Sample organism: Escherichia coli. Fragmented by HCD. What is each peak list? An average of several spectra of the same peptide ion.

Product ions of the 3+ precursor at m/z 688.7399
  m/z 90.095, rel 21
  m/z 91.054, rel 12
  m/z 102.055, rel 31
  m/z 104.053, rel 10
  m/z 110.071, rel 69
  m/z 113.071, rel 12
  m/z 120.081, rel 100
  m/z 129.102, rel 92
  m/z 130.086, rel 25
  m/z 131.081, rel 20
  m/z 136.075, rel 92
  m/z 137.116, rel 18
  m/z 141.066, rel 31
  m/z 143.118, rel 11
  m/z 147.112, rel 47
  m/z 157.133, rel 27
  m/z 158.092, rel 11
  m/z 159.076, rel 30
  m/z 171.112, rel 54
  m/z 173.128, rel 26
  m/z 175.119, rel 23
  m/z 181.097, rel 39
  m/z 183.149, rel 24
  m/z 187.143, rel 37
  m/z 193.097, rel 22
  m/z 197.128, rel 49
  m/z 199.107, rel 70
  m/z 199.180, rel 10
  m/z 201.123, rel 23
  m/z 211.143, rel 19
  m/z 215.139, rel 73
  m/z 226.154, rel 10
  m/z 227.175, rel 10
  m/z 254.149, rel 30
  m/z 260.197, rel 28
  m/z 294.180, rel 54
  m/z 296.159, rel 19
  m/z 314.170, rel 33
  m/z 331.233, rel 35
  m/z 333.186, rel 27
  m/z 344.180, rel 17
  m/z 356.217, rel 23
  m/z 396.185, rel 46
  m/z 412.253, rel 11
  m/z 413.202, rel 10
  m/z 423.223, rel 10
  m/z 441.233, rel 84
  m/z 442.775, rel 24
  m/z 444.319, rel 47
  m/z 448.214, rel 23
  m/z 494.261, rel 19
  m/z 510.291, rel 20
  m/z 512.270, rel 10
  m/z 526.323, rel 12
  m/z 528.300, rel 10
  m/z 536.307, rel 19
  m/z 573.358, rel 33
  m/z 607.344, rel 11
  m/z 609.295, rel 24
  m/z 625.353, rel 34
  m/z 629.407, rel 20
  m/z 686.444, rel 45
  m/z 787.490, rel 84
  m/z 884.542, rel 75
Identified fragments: 129.102 y1-H2O+, 441.233 int(PTIE), 787.490 y7+, 884.542 y8+, 444.319 y4+, 147.112 y1+, 686.444 y6+, 331.233 y3+, 625.353 int(PTIELA), 314.170 int(ELA), 573.358 y5+, 102.055 Imm-E, 260.197 y2+, 173.128 a2+, 130.086 y1-NH3+, 442.775 y8++, 201.123 b2+, 356.217 int(IEL), 296.159 int(ELA-H2O), 344.180 int(TIE)
Rank 1: VTSDARIR(+10)ASLPTIELALK - 99%
PTMs: a heavy SILAC label on R8; Calculated monoisotopic mass: 2063.1978 Da; Matched intensity: 40%; Cleavages seen: 9 of 18; Residues whose order the peaks leave open: V1-T2, S3-L11